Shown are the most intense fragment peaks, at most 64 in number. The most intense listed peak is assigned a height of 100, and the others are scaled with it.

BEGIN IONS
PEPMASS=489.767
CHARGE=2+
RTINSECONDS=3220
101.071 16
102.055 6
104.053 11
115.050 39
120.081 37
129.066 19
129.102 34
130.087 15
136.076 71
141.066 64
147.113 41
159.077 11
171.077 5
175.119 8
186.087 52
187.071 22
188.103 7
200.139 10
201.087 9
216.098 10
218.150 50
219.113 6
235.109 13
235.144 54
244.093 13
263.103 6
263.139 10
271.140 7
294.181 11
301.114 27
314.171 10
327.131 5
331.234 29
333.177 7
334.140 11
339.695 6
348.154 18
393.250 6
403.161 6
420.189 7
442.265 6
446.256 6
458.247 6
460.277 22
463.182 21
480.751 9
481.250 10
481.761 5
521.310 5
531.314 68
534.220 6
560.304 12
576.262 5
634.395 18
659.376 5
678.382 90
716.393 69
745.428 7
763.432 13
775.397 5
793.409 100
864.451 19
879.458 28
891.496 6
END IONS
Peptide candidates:
1. VYGVNLDAK - firm, 99%
Chemical formula: C44H71N11O14
Monoisotopic mass: 977.5182 Da
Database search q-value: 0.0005
Precursor neutral mass: 977.519 Da
Order not shown by the fragments: N5-L6
Fragment assignments:
y(1)-H2O 129.102
y(1)-NH3 130.087
Y immonium 136.076
y(1) 147.113
y(2)-H2O 200.139
y(2) 218.150
a(2) 235.144
b(2) 263.139
GVN internal 271.140
y(3) 333.177
parent-NH3++ 481.250
y(5) 560.304
y(6) 659.376
y(7) 716.393
y(8) 879.458
Looks chimeric with: GGADFAEIAK/2 at m/z 489.75, with b(2) 115.050, b(3) 186.087, b(4) 301.114, y(3) 331.234, y(4) 460.277, y(5) 531.314, y(6) 678.382, y(7) 793.409, y(8) 864.451

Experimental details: The proteins had been digested by trypsin. The instrument in this experiment was Orbitrap Exploris 480; ions were fragmented by HCD.